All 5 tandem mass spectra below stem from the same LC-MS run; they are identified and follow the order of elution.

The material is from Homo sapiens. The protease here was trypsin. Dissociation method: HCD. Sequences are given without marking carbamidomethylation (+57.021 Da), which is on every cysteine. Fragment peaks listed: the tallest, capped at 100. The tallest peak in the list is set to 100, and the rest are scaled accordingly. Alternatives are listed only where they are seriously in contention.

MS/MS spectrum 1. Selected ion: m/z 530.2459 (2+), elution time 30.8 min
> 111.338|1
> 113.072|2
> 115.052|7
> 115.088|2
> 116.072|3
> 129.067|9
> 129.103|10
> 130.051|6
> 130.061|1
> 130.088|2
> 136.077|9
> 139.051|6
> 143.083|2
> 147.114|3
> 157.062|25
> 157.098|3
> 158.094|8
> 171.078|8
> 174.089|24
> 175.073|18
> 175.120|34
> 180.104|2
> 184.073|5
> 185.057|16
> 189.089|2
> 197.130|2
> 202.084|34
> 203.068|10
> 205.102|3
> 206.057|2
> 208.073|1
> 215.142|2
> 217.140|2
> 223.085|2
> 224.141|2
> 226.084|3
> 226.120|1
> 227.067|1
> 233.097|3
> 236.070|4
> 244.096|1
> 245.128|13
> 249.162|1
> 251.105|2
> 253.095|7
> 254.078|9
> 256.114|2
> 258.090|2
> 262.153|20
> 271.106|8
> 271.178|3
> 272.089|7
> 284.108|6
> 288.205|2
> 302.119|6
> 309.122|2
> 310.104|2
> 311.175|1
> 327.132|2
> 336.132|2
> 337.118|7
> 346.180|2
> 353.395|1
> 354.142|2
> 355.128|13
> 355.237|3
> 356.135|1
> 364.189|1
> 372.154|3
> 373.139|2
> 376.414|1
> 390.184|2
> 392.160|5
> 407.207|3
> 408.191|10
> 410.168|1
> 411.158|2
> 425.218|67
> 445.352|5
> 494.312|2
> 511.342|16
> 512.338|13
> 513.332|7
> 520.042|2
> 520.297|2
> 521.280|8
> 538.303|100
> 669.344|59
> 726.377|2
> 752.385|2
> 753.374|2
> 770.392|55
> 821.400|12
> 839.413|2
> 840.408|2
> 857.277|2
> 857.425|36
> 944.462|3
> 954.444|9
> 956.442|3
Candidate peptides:
1) N[+0.9840]SSTMLYSR | 0.85
2) NSSTMLYSR picked at isotope +1 | 0.10
A deamidated peptide is hard to tell from a heavier isotope of the unmodified one.
Fragment ions, assuming the first: 136.077: Y immonium, 158.094: y1-NH3+, 171.078: int ST-H2O, 175.073: a2+, 175.120: y1+, 185.057: b2-H2O+, 189.089: int ST, 203.068: b2+, 205.102: int TM-CO, 233.097: int TM, 245.128: y2-NH3+, 251.105: int YS, 262.153: y2+, 272.089: b3-H2O+, 346.180: int TML, 364.189: int LYS, 373.139: b4-H2O+, 407.207: y3-H2O+, 408.191: y3-NH3+, 425.218: y3+, 520.297: y4-H2O+, 521.280: y4-NH3+, 538.303: y4+, 669.344: y5+, 752.385: y6-H2O+, 753.374: y6-NH3+, 770.392: y6+, 839.413: y7-H2O+, 857.425: y7+, 944.462: y8+

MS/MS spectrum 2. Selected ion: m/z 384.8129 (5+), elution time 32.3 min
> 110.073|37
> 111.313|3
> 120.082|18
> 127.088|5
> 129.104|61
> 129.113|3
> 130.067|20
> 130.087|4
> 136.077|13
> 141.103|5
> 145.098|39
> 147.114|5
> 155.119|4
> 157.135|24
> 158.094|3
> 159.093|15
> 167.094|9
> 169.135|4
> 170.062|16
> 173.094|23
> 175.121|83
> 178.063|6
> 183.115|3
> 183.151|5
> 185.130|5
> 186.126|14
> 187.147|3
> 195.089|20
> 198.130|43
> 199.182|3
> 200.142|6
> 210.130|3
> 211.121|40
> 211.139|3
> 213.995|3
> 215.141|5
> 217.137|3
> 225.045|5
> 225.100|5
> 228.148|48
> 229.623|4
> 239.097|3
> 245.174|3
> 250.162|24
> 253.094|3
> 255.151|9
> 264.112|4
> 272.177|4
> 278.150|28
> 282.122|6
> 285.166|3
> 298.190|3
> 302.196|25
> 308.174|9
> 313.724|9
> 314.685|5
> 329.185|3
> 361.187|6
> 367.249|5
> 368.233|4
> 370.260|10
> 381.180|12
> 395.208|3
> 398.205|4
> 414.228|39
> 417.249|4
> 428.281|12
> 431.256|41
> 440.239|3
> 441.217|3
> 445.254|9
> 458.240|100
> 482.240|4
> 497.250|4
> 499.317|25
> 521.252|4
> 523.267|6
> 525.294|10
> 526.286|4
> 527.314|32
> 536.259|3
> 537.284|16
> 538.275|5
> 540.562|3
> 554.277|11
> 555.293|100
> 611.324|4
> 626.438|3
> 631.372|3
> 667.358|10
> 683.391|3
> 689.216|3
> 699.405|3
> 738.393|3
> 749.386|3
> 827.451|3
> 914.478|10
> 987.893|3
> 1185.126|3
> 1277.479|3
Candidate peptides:
1) ARWITALGHSSGKPPADR | 0.99
Fragment ions: 110.073: H immonium, 145.098: int TA-CO, 157.135: int AL-CO, 158.094: y1-NH3+, 159.093: W immonium, 167.094: int GH-CO, 173.094: int TA, 175.121: y1+, 185.130: int AL, 186.126: int GK, 187.147: int IT-CO, 195.089: int GH, 211.121: b2-NH3+, 215.141: int IT, 225.100: int HS, 228.148: b2+, 229.623: y4++, 264.112: int GHS-H2O, 278.150: y5++, 282.122: int GHS, 308.174: int LGH, 314.685: b5++, 361.187: y3+, 381.180: int PPAD, 395.208: int LGHS, 414.228: b3+, 441.217: y4-NH3+, 458.240: y4+, 499.317: a4+, 527.314: b4+, 537.284: y5-H2O+, 555.293: y5+, 611.324: y12++, 683.391: y6+, 699.405: b6+, 827.451: y8+, 914.478: y9+

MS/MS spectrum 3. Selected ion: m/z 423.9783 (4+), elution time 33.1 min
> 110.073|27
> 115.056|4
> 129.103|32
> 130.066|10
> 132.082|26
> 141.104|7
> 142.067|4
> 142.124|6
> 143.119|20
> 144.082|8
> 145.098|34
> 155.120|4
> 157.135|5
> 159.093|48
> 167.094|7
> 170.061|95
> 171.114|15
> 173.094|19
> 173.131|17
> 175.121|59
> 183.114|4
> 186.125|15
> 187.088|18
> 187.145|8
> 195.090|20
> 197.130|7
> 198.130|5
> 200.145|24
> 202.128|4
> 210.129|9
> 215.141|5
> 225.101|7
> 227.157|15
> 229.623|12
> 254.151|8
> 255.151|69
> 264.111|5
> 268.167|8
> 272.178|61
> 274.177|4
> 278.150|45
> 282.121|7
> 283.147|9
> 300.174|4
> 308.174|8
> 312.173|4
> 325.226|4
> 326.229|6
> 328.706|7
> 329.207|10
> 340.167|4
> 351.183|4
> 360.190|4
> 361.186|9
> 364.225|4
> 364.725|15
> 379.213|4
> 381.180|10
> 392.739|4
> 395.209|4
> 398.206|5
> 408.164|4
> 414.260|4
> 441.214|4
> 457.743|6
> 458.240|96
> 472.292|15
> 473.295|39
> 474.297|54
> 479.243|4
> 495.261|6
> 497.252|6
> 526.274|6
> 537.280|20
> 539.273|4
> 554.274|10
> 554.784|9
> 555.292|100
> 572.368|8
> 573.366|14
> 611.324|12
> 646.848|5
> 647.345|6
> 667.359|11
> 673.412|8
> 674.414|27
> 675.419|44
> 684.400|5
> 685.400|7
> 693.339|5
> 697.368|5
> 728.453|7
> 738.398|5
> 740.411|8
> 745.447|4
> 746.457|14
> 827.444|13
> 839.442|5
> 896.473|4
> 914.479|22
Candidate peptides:
1) WITALGHSSGKPPADR | 0.99
Fragment ions: 110.073: H immonium, 159.093: W immonium, 175.121: y1+, 229.623: y4++, 264.111: int GHS-H2O, 272.178: a2+, 278.150: y5++, 282.121: int GHS, 300.174: b2+, 308.174: int LGH, 351.183: y10+++, 360.190: int SSGK, 361.186: y3+, 379.213: int ALGH, 381.180: int PPAD, 395.209: int LGHS, 441.214: y4-NH3+, 457.743: y9++, 458.240: y4+, 526.274: y10++, 537.280: y5-H2O+, 554.784: y11++, 555.292: y5+, 611.324: y12++, 646.848: y13++, 647.345: y13++ isotope, 697.368: y14++, 740.411: y7+, 827.444: y8+, 896.473: y9-H2O+, 914.479: y9+

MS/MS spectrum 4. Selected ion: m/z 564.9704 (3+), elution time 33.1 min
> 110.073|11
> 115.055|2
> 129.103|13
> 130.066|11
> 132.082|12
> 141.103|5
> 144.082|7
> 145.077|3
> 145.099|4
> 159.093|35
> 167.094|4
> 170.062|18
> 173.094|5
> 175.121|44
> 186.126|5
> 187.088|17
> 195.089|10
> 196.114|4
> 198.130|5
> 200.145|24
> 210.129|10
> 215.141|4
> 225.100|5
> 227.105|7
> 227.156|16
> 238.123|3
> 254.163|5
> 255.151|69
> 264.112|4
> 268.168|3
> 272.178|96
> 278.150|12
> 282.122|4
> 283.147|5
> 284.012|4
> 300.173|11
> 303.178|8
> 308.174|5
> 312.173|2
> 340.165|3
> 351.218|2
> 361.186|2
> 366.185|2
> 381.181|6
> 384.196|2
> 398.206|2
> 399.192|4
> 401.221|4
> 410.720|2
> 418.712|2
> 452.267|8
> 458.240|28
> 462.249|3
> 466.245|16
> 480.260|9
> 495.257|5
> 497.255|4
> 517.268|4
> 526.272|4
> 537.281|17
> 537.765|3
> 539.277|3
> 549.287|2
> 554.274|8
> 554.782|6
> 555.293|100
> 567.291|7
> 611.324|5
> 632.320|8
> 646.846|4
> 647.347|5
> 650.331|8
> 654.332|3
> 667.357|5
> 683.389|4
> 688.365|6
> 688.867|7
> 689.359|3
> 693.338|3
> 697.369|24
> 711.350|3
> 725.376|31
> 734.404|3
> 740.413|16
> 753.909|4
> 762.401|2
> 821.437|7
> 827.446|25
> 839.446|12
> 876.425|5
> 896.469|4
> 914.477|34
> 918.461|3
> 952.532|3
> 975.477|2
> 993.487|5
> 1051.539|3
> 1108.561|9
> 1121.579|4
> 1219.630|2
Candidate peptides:
1) WITALGHSSGKPPADR | 0.99
Fragment ions: 110.073: H immonium, 145.099: int TA-CO, 159.093: W immonium, 167.094: int GH-CO, 173.094: int TA, 175.121: y1+, 186.126: int GK, 195.089: int GH, 215.141: int IT, 225.100: int HS, 264.112: int GHS-H2O, 272.178: a2+, 278.150: y5++, 282.122: int GHS, 300.173: b2+, 308.174: int LGH, 361.186: y3+, 381.181: int PPAD, 401.221: b3+, 458.240: y4+, 517.268: y10-H2O++, 526.272: y10++, 537.281: y5-H2O+, 554.782: y11++, 555.293: y5+, 611.324: y12++, 646.846: y13++, 647.347: y13++ isotope, 683.389: y6+, 688.365: y14-H2O++, 688.867: y14-H2O++ isotope, 697.369: y14++, 740.413: y7+, 753.909: y15++, 827.446: y8+, 896.469: y9-H2O+, 914.477: y9+, 1051.539: y10+, 1108.561: y11+, 1121.579: b11-NH3+

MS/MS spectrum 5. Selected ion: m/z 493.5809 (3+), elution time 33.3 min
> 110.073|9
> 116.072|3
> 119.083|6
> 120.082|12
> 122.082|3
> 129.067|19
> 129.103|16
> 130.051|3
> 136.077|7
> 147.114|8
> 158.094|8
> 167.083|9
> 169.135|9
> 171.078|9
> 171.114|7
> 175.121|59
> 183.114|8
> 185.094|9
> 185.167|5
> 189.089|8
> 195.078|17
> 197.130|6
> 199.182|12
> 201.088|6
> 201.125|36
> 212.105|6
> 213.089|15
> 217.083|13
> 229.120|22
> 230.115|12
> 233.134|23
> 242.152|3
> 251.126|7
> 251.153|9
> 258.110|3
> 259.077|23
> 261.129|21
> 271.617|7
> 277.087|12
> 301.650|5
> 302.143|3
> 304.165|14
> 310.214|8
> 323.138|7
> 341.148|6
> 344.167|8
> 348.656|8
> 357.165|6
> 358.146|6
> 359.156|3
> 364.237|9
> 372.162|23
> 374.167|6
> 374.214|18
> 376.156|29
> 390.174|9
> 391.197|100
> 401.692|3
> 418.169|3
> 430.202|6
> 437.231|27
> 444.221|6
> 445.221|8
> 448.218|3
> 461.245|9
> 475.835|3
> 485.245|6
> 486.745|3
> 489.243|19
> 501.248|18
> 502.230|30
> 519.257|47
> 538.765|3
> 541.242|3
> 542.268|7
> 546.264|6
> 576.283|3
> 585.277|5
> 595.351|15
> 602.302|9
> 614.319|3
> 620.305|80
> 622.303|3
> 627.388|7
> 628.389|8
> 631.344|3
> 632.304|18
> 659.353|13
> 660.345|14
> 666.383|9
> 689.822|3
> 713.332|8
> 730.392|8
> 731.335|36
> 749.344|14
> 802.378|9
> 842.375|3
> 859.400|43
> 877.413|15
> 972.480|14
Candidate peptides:
1) VEM[+15.9949]LLGAETQSER | 0.99
Fragment ions: 129.067: int GA, 158.094: y1-NH3+, 171.114: int LG, 175.121: y1+, 189.089: int SE-CO, 201.088: int AE, 201.125: a2+, 212.105: int TQ-H2O, 217.083: int SE, 229.120: b2+, 230.115: int TQ, 233.134: int M[+15.9949]L-CO, 242.152: int LGA, 251.126: y4-H2O++, 258.110: int GAE, 259.077: int EM[+15.9949]-H2O, 261.129: int M[+15.9949]L, 277.087: int EM[+15.9949], 301.650: y5-H2O++, 302.143: y5-NH3++, 304.165: y2+, 341.148: int ETQ-H2O, 358.146: b3-H2O+, 359.156: int ETQ, 372.162: int EM[+15.9949]L-H2O, 374.167: y3-NH3+, 374.214: int M[+15.9949]LL, 376.156: b3+, 390.174: int EM[+15.9949]L, 391.197: y3+, 401.692: y7-H2O++, 430.202: y8-H2O++, 461.245: a4+, 486.745: y9-H2O++, 489.243: b4+, 501.248: y4-H2O+, 502.230: y4-NH3+, 519.257: y4+, 595.351: b6-CH4SO+, 620.305: y5+, 659.353: b6+, 730.392: b7+, 731.335: y6-H2O+, 749.344: y6+, 802.378: y7-H2O+, 859.400: y8-H2O+, 877.413: y8+, 972.480: y9-H2O+